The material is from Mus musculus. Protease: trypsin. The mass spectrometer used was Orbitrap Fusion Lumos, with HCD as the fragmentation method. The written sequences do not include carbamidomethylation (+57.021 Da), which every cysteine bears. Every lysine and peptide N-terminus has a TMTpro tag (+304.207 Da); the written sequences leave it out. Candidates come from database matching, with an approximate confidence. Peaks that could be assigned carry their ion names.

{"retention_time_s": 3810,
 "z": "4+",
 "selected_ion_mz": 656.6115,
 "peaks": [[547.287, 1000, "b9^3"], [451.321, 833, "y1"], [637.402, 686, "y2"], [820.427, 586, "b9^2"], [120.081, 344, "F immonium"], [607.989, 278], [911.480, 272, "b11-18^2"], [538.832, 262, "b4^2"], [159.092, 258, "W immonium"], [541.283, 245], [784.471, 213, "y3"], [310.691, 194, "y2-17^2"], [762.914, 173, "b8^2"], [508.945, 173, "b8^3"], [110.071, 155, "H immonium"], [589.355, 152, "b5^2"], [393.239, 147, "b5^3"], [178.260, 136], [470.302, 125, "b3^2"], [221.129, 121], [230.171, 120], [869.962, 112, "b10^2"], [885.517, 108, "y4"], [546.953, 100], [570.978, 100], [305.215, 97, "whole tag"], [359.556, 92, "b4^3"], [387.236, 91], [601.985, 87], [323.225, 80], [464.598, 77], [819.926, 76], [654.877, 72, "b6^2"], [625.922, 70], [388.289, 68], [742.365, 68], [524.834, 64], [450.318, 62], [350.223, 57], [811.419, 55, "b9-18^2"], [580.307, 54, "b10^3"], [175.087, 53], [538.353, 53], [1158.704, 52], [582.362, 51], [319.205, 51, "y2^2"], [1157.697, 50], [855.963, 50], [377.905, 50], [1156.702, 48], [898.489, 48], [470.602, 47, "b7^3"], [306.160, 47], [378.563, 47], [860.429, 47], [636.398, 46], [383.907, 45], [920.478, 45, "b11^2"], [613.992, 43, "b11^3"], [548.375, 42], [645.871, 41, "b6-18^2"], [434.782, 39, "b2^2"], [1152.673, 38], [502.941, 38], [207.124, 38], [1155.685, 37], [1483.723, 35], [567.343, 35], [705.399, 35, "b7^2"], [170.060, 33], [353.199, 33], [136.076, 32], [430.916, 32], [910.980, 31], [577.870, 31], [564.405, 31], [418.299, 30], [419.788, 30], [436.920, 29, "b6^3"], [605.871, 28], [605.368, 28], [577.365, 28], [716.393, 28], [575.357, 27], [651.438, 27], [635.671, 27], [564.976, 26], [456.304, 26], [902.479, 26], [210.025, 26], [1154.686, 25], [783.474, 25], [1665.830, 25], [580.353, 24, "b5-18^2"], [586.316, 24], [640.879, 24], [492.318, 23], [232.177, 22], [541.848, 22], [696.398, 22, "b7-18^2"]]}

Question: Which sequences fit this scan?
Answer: MKAHTMTDDVTFWK (prob. 0.99)

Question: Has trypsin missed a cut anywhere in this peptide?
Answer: The missed-cleavage count is 1, with no cut after K2.

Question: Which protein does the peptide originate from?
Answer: Clathrin heavy chain 1 (Cltc, Q68FD5), residues 99 to 112 (not unique: other genes encoding it, 1).

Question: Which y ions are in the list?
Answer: y1, y2, y3 and y4.